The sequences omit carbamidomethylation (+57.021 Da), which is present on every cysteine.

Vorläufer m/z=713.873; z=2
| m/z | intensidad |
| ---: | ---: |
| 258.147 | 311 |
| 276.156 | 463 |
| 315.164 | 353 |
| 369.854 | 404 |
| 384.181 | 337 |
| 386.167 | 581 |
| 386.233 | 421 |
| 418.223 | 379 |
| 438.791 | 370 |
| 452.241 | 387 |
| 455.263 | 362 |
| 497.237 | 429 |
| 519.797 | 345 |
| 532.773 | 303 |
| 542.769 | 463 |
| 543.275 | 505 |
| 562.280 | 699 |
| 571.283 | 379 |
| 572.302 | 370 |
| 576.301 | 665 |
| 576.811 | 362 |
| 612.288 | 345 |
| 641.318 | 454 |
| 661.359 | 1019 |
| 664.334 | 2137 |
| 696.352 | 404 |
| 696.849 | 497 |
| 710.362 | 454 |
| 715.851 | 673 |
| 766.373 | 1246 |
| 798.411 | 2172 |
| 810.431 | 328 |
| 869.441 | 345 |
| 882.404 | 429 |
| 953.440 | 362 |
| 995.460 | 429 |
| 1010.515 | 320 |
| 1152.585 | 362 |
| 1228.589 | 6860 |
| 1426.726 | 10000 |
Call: VVSGASGAHAATAAEK (0.99)
Calculated monoisotopic mass: 1425.7212 Da
Matched intensity: 75%
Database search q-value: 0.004
Species: Brucella abortus
Termini: one end was not made by the enzyme
Fragment ions: 258.147 y(2)-H2O, 276.156 y(2), 315.164 internal-VSGA, 418.223 y(4), 542.769 y(12)²⁺, 543.275 y(12)²⁺+i, 562.280 y(13)-H2O²⁺, 571.283 y(13)²⁺, 572.302 y(6)-H2O, 576.301 b(14)²⁺, 661.359 y(7), 664.334 y(15)²⁺, 766.373 b(9), 798.411 y(8), 869.441 y(9), 1228.589 y(14), 1426.726 prec

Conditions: Taxonomy: Brucella abortus. Recorded for this sample: material: cell lysate; extract: Strep-tag affinity pull-down of MpcA (MagStrep XT beads). Protease used: trypsin. MS/MS acquired on timsTOF Pro.